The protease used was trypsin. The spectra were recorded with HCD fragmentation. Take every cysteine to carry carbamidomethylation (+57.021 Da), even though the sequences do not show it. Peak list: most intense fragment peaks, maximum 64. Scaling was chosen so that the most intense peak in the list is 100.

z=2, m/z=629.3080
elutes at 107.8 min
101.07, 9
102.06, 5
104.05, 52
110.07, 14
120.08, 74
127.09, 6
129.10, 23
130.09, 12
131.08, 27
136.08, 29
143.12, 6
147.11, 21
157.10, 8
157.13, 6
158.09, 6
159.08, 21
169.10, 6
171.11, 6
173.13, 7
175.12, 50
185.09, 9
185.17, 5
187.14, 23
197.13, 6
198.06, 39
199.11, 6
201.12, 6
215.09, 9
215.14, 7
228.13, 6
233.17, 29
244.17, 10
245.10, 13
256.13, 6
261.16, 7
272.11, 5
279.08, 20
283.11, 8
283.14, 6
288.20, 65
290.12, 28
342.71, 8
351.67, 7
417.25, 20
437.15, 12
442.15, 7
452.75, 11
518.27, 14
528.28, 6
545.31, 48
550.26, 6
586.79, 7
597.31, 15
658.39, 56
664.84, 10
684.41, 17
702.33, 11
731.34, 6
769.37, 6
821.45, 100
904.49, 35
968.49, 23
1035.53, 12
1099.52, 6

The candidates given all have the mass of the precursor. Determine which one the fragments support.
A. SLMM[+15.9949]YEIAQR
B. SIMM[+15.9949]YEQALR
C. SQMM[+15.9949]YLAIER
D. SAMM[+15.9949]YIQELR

The answer is D. Matched b and y ion counts: 2 for A, 3 for B, 2 for C and 11 for D.

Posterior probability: 0.99
Peak assignments: 101.07 -> immonium Q | 102.06 -> immonium E | 104.05 -> immonium M | 131.08 -> a2 | 136.08 -> immonium Y | 158.09 -> y1-NH3 | 159.08 -> b2 | 175.12 -> y1 | 272.11 -> b3-H2O | 279.08 -> internal MM[+15.9949] | 288.20 -> y2 | 290.12 -> b3 | 417.25 -> y3 | 437.15 -> b4 | 442.15 -> internal MM[+15.9949]Y | 518.27 -> y8-CH4SO²⁺ | 528.28 -> y4-NH3 | 545.31 -> y4 | 550.26 -> y8²⁺ | 597.31 -> precursor-CH4SO²⁺ | 658.39 -> y5 | 821.45 -> y6 | 904.49 -> y7-CH4SO | 968.49 -> y7 | 1035.53 -> y8-CH4SO